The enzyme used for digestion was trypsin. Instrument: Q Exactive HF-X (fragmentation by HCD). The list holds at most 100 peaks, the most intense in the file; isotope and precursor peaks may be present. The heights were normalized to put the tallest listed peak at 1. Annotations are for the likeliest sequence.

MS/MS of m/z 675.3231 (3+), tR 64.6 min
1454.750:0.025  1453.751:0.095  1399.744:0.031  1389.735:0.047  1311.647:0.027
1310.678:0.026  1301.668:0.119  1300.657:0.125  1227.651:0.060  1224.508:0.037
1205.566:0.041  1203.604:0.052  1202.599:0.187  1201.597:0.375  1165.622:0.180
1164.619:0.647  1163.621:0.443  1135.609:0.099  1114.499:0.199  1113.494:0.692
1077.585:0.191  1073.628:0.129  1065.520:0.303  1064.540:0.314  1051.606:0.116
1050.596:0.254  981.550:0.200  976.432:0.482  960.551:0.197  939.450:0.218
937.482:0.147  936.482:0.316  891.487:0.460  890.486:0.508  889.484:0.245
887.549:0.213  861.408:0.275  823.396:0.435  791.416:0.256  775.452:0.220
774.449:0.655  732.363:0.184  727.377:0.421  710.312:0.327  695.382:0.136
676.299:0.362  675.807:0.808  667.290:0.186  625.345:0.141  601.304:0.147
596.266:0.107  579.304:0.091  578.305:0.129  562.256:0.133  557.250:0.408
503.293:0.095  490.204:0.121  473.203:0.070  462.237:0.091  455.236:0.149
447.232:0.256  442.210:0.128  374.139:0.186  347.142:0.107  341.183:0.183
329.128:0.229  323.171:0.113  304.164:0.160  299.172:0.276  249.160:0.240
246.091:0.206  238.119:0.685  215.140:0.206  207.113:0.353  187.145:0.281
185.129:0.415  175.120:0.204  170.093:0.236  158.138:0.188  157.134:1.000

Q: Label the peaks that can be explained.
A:
175.120: y1
207.113: a2
304.164: y2
347.142: y5-NH3²⁺
596.266: y4
601.304: y9²⁺
710.312: y5
823.396: y6
936.482: y7
937.482: y7+i
1064.540: y8
1201.597: y9
1202.599: y9+i
1203.604: y9+2i
1300.657: y10
1301.668: y10+i
1399.744: y11

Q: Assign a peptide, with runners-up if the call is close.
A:
* FSEM[+15.9949]NVVHQILNYEER | 0.99
Likely interfering peptide: NMTIIPEM[+15.9949]VGSIVAVHNGK [z=3] - b2 246.091, y4 455.236, y6 625.345, y10 981.550, y12 1227.651, y14 1453.751